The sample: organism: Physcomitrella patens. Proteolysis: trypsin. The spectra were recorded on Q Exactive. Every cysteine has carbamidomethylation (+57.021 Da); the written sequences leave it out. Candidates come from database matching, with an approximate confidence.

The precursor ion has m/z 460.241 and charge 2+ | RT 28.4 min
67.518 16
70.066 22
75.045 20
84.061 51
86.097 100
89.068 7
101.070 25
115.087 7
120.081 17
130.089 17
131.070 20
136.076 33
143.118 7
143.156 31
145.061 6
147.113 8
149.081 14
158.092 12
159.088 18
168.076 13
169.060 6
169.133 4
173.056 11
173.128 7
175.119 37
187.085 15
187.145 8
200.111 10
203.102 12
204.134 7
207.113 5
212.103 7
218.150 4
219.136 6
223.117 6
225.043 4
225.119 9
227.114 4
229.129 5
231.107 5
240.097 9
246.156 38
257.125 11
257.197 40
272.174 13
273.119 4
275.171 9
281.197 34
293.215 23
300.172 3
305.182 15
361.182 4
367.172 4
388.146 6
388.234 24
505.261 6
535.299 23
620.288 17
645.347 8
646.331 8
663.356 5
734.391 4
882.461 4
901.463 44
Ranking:
1) QGAQFNVR - 99%
Mods: none
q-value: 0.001
Precursor neutral mass: 918.467 Da
Order not shown by the fragments: Q1-G2, N6-V7
Peak annotations:
* 101.070 = a1
* 120.081 = imm. F
* 158.092 = a2
* 168.076 = b2-H2O
* 169.060 = b2-NH3
* 175.119 = y1
* 229.129 = a3
* 240.097 = b3-NH3
* 257.125 = b3
* 367.172 = b4-H2O
* 388.234 = y3
* 535.299 = y4
* 646.331 = y5-NH3
* 663.356 = y5
* 734.391 = y6